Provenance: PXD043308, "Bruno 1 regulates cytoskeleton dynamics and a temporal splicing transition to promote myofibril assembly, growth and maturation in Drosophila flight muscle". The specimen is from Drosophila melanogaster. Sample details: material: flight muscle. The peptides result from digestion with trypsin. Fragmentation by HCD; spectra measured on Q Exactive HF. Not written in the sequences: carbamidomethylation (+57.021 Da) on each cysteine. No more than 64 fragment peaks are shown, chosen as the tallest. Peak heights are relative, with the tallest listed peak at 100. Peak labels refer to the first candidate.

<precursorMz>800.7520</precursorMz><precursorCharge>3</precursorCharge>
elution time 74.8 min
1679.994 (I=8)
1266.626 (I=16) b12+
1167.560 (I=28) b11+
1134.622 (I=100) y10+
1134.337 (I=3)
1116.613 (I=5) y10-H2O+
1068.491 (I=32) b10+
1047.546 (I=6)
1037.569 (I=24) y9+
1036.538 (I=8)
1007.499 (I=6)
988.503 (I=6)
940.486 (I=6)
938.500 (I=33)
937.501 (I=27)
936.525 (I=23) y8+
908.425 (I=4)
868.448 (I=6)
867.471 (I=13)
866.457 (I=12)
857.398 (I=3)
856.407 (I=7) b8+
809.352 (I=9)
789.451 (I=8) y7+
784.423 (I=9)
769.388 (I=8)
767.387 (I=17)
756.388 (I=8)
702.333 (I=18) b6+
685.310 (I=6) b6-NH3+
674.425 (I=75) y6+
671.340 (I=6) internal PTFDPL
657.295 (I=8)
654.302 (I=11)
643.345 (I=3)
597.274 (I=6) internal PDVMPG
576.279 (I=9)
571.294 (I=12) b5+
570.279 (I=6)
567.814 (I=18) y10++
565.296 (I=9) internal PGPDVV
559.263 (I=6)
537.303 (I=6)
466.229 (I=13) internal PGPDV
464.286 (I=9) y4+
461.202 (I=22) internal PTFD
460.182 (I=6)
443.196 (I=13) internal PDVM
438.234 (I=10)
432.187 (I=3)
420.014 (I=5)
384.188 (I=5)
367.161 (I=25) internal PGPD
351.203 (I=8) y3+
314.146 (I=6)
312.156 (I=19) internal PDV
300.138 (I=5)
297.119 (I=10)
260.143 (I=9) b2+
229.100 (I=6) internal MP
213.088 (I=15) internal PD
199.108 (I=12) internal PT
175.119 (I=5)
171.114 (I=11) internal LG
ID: MKPDVMPGPDVVPTFDPLLGFK - almost certain
Modified residues: none; Elemental formula: C112H174N24O30S2; Theoretical neutral mass: 2399.2269 Da; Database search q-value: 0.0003; From protein: NADH dehydrogenase [ubiquinone] 1 beta subcomplex subunit 7 (ND-B18, Q9VXZ0); Organism: Drosophila melanogaster; Termini: one end was not made by the enzyme